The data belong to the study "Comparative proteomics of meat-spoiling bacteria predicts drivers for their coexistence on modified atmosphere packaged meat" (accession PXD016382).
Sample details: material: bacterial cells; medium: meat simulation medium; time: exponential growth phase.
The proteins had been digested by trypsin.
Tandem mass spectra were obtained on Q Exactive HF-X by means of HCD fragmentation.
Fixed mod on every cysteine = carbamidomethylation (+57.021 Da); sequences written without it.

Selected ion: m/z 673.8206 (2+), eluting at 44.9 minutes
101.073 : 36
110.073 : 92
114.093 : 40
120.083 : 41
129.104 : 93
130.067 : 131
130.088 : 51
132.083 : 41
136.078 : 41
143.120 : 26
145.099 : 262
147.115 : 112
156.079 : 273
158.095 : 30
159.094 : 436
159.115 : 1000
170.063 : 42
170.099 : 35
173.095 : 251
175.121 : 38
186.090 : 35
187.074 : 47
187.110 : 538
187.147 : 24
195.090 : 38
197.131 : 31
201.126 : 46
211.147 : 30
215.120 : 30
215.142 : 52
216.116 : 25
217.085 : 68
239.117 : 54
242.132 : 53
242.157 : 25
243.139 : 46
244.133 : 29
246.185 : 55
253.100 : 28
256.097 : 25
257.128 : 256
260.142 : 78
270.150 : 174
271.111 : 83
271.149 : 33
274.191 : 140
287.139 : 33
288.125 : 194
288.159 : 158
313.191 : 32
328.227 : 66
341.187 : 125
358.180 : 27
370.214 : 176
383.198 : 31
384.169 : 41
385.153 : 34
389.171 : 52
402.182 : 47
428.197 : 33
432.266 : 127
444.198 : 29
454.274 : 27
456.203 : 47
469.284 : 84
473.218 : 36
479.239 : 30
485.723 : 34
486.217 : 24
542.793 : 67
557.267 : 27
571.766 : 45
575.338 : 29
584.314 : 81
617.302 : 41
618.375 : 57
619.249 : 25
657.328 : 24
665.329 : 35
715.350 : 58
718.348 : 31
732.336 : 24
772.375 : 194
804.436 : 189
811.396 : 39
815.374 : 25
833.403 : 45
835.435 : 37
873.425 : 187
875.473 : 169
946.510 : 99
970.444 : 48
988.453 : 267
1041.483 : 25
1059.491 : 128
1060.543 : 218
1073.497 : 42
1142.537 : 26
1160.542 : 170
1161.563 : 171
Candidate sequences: {"SVTADTGMDVLTH": 0.90}
PTMs: none
Formula: C55H91N15O22S
Matched intensity: 57%
Observed mass: 1345.627 Da
What each peak is:
159.115	a2
187.110	b2
156.079	y1
988.453	y9
145.099	internal-TA-CO
257.128	y2
173.095	internal-TA
772.375	y7
288.125	internal-TAD
873.425	y8
370.214	y3
270.150	b3-H2O
1160.542	y11
288.159	b3
1059.491	y10
341.187	b4-H2O
110.073	Imm-H
469.284	y4
584.314	y5
217.085	internal-DT
715.350	y6
239.117	y2-H2O
215.142	internal-LT
389.171	internal-TADT
970.444	y9-H2O
187.074	internal-AD
201.126	internal-VT
571.766	y11-H2O++
485.723	y9-H2O++
197.131	internal-LT-H2O
557.267	b6-H2O
358.180	y6++
1142.537	y11-H2O
1041.483	y10-H2O
187.147	internal-LT-CO